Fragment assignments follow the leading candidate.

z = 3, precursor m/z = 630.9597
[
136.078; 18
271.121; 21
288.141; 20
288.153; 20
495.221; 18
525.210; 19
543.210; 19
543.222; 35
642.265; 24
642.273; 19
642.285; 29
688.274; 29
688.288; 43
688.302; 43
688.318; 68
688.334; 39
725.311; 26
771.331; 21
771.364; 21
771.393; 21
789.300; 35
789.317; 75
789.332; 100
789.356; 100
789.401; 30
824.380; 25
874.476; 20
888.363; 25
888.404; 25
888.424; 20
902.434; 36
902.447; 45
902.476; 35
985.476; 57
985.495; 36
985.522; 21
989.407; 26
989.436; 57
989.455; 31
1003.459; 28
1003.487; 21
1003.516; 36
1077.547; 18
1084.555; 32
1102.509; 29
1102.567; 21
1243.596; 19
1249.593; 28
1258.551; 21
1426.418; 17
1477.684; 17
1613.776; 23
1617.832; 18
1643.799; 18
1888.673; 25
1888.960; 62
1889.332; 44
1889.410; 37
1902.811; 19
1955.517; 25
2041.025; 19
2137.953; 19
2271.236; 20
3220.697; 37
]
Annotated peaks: {"271.12": "b2-NH3", "288.15": "b2", "495.22": "y9^2", "525.21": "y5-H2O", "543.21": "y5", "642.29": "y6", "688.30": "b6", "771.33": "b7-H2O", "789.32": "y7", "789.36": "b7", "888.40": "y8", "902.43": "b8", "985.48": "b9-H2O", "989.44": "y9", "1003.49": "b9", "1084.56": "b10-H2O", "1102.51": "y10", "1102.57": "b10", "1249.59": "b11", "1477.68": "b13"}
Match: MRPSTDTITVM(+15.99)VENSHG 99%
PTMs: oxidation on M11 | Chemical formula: C76H127N23O29S2 | Calculated mass: 1889.8611 Da | Matched intensity: 34% | Bond coverage: 9 of 16 | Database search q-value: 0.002 | Order not shown by the fragments: M1-R2, P3-D6, N14-G17

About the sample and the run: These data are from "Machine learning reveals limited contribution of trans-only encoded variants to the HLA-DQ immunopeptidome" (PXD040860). The sample was taken from Homo sapiens. Sample details: run type: fraction series; strain: IHW09052; material: HLA-homozygous B lymphoblastoid cells; medium: RPMI with 15% fetal bovine serum and sodium pyruvate; extract: HLA-DQ-bound peptides (SPVL3 antibody affinity eluate); fraction: RP-HPLC fraction 21. The samples were not digested with a protease. Instrument: TripleTOF 5600.